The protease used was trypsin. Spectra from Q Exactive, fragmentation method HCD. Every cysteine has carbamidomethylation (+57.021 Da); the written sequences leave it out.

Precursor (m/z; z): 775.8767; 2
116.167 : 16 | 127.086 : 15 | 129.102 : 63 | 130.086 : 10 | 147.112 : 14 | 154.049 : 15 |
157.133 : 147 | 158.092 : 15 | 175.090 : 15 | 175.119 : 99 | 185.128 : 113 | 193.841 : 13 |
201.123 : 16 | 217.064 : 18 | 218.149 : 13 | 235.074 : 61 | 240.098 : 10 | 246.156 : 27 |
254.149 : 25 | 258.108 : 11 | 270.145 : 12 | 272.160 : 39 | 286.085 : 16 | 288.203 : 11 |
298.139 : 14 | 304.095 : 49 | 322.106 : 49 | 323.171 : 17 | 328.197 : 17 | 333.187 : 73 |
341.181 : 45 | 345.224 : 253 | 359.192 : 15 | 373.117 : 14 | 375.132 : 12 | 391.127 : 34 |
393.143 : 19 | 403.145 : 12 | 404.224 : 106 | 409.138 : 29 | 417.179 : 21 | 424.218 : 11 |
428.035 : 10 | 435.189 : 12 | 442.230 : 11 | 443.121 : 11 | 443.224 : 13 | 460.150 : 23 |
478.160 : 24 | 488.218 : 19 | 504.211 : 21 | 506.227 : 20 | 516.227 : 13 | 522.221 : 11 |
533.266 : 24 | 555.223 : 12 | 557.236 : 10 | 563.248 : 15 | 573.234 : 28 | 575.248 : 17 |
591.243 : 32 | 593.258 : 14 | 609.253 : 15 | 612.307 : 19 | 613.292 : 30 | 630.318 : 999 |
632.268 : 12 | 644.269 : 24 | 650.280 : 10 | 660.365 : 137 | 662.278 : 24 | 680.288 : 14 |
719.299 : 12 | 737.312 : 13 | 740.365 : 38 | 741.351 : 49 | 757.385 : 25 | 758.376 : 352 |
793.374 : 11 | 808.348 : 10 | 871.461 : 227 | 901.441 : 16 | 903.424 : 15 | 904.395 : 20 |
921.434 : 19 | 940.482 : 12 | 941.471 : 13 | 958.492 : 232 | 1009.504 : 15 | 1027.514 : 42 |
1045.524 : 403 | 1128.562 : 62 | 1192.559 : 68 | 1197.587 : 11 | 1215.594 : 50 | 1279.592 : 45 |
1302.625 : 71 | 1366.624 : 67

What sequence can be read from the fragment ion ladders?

The precursor's neutral mass is 1549.739 Da, given m/z 775.8767 and charge 2+.

y-ion series, C-terminus onward, starting at 19.018 (water plus a proton):
y1 175.119: +156.101 = R
y2 246.156: +71.037 = A
y3 333.187: +87.031 = S
y4 404.224: +71.037 = A
y5 533.266: +129.042 = E
y6 630.318: +97.052 = P
y7 758.376: +128.058 = Q
y8 871.461: +113.085 = L/I
y9 958.492: +87.031 = S
y10 1045.524: +87.032 = S
y11 1192.559: +147.035 = M(+15.99)
y12 1279.592: +87.033 = S
y13 1366.624: +87.032 = S
Last y ion to MH+: 184.12 = a mass that would fit A + L/I

Stepping through the b ions from the N-terminus, beginning from a proton (1.007):
b2 185.128: +184.121 = a mass that would fit A + L/I
b3 272.160: +87.032 = S
b4 359.192: +87.032 = S
b5 506.227: +147.035 = M(+15.99)
b6 593.258: +87.031 = S
b7 680.288: +87.030 = S
b8 793.374: +113.086 = L/I
b9 921.434: +128.060 = Q

These steps get as far as {184.121}SSM[+15.9949]SSLQPEASAR, leaving the gaps open. Each L may be isoleucine.

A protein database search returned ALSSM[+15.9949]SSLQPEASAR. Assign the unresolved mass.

The gap of 184.121 is AL, calculated 184.121.
The whole peptide comes to 1549.741 Da, against 1549.739 measured.

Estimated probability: 99%
Matched peaks: a2 (157.13), y1-NH3 (158.09), y1 (175.12), b2 (185.13), int LS (201.12), int SM[+15.9949]-H2O (217.06), int SM[+15.9949] (235.07), y2 (246.16), b3-H2O (254.15), b3 (272.16), int PEA (298.14), int SSM[+15.9949]-H2O (304.10), int SSM[+15.9949] (322.11), y3 (333.19), b4-H2O (341.18), b4 (359.19), y4 (404.22), int SSM[+15.9949]S (409.14), int LSSM[+15.9949] (435.19), b5-CH4SO (442.23), b5-H2O (488.22), b5 (506.23), y5 (533.27), b6-H2O (575.25), b6 (593.26), y6-H2O (612.31), y6-NH3 (613.29), y6 (630.32), b7-H2O (662.28), b7 (680.29), y7-NH3 (741.35), y7 (758.38), b8 (793.37), y8 (871.46), b9-H2O (903.42), b9 (921.43), y9-H2O (940.48), y9-NH3 (941.47), y9 (958.49), y10-H2O (1027.51), y10 (1045.52), y11-CH4SO (1128.56), y11 (1192.56), y12-CH4SO (1215.59), y12 (1279.59), y13-CH4SO (1302.63), y13 (1366.62)